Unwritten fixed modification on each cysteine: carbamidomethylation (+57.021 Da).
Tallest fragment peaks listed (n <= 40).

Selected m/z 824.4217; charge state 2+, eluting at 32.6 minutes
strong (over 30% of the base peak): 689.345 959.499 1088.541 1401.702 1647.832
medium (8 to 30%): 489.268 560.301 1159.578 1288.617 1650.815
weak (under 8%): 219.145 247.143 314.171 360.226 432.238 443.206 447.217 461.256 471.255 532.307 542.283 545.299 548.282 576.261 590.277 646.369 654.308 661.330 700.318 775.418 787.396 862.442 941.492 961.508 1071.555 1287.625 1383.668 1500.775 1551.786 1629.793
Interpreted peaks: {"y4": 432.238, "y6 +TI": 646.369, "y7 +E": 775.418, "y8 +S": 862.442, "y9 +P": 959.499, "y10 +E": 1088.541, "y11 +A": 1159.578, "y12 +E": 1288.617, "y13 +I": 1401.702, "y14 +V": 1500.775, "b2 +FV": 247.143, "b3 +I": 360.226, "b4 +E": 489.268, "b5 +A": 560.301, "b6 +E": 689.345, "y9-H2O": 941.492, "b4-H2O": 471.255, "a2": 219.145, "a5": 532.307, "precursor": 1647.832, "internal IEA": 314.171}
Putative peptide: FVIEAEPSETIGDLK
Confidence in the match: 0.99
PTMs: none
Monoisotopic mass: 1646.8403 Da
Mass error: -7.0 ppm
Cleavages seen: 10 of 14
Protein match: UV excision repair protein RAD23 (PDIGIT_LOCUS3976, A0A9W4U8V3)
Observed mass: 1646.829 Da
Order not fixed by the main ion series: T10-I11, G12-K15

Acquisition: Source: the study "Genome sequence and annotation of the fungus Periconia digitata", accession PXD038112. The sample under study is from Periconia digitata. Sample details: strain: Y3 (CNCM I-4278); material: mycelium. Peptides were produced with trypsin as the protease. The instrument used was timsTOF Pro.